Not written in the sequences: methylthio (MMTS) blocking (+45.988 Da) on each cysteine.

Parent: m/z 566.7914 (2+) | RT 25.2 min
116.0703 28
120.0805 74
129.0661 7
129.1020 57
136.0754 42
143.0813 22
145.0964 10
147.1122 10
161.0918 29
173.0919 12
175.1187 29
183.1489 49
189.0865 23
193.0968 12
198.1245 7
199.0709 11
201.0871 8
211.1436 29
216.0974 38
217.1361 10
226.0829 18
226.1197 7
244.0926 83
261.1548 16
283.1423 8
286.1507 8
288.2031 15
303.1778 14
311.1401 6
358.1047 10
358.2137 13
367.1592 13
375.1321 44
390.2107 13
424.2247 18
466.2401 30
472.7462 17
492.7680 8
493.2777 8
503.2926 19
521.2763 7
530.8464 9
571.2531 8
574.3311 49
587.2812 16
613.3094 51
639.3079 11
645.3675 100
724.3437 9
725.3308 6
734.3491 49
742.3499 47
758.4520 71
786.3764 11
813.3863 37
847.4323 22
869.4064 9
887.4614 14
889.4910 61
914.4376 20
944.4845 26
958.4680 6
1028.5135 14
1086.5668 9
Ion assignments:
175.1187	y1 +R
390.2107	y3 +TN
503.2926	y4 +I
574.3311	y5 +A
645.3675	y6 +A
758.4520	y7 +I
889.4910	y8 +M
244.0926	b2 +NE
375.1321	b3 +M
958.4680	b9
226.0829	b2-18
358.1047	b3-17
216.0974	a2
Sequence: NEMIAAITNR
Certainty: 0.99
Chemical formula: C46H81N15O16S; Monoisotopic mass: 1131.5706 Da; Error: -2.1 ppm; Bond coverage: 7 of 9; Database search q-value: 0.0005; Precursor neutral mass: 1131.568 Da
Probably co-isolated: KSPGPDGFTAEFYQR (3+), giving y2 303.1778, y3 466.2401, y4 613.3094, b7 639.3079, y5 742.3499, b8 786.3764, y6 813.3863, y7 914.4376

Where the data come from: Enzyme used for proteolysis: trypsin. Fragmentation: HCD; instrument: Orbitrap Exploris 480.